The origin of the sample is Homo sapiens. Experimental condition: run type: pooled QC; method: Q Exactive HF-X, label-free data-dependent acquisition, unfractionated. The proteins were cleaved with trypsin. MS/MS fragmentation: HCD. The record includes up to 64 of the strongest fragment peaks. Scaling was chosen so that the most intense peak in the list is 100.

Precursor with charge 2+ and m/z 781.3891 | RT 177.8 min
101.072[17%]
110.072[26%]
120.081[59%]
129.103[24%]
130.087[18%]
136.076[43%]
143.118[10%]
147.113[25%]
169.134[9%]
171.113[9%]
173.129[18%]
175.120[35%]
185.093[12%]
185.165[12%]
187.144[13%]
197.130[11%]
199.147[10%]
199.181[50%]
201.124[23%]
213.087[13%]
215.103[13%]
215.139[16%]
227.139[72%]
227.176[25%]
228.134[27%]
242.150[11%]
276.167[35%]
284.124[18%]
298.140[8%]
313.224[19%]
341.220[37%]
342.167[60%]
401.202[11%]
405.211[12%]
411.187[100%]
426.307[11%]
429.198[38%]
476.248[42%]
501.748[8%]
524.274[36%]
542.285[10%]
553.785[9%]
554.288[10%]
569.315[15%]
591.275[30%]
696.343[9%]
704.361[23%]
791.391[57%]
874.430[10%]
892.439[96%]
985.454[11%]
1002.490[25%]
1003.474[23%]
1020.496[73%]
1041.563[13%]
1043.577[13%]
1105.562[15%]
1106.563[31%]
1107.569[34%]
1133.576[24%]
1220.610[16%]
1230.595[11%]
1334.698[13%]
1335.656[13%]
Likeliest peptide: (+27.99)-VVDSLQTSLDAETR (prob. 0.90)
Calculated monoisotopic mass: 1560.7631 Da
Precursor error: +0.3 ppm
Intensity explained: 58%
Cleavages seen: 12 of 13
Stretches of unproven order: V1-V2
Matched peaks: 411.187 b4-H2O, 892.439 y8, 1020.496 y9, 227.139 b2, 342.167 b3, 791.391 y7, 476.248 y4, 429.198 b4, 524.274 b5-H2O, 276.167 y2, 175.120 y1, 591.275 y5, 1002.490 y9-H2O, 1133.576 y10, 1003.474 y9-NH3, 201.124 SL internal, 704.361 y6, 173.129 SL-CO internal, 101.072 imm(Q), 1220.610 y11, 1335.656 y12, 215.103 VD internal, 405.211 y3, 401.202 a4, 242.150 LQ internal, 199.147 a2, 542.285 b5, 874.430 y8-H2O, 501.748 y9-H2O(2+)